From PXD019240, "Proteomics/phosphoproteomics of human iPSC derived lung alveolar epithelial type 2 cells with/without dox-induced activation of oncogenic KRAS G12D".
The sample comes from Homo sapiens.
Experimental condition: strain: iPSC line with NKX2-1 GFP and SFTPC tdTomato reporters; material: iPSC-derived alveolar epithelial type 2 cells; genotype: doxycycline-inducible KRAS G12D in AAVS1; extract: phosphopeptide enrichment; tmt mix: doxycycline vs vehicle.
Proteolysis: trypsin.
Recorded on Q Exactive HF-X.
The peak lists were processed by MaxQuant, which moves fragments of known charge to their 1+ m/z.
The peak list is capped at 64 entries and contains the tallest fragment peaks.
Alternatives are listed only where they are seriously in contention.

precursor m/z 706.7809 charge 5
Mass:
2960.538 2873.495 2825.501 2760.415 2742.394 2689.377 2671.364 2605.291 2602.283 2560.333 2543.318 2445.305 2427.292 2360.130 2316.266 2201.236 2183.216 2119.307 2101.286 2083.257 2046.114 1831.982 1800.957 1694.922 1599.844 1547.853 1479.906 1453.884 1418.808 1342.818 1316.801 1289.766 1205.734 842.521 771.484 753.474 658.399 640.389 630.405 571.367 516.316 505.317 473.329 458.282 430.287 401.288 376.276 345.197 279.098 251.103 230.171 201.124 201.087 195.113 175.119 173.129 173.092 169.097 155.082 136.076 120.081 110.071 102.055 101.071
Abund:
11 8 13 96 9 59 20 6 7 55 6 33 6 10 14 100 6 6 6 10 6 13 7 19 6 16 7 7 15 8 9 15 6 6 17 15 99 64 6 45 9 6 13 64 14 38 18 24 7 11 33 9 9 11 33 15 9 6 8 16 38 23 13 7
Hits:
#1 [TMT6plex]-DIISIAEDEDLRVHFEESSK[TMT6plex]LEDLLR - confident
Calculated mass: 3528.8717 Da | Matched intensity: 54% | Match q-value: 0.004 | Organism: Homo sapiens | Neutral mass: 3528.868 Da
Fragment matches: 175.119 y1, 401.288 y3, 516.316 y4, 1289.766 y9, 1418.808 y10, 1547.853 y11, 1694.922 y12, 1831.982 y13, 345.197 b1, 458.282 b2, 571.367 b3, 658.399 b4, 771.484 b5, 842.521 b6, 1599.844 b12, 2183.216 y16-NH3, 2427.292 y18-NH3, 2671.364 y20-NH3, 2742.394 y21-NH3, 640.389 b4-H2O, 753.474 b5-H2O, 430.287 a2, 630.405 a4, 173.092 internal AE-CO, 173.129 internal IS-CO, 201.087 internal AE, 201.124 internal IS, 102.055 immonium E, 110.071 immonium H, 120.081 immonium F, 230.171 whole tag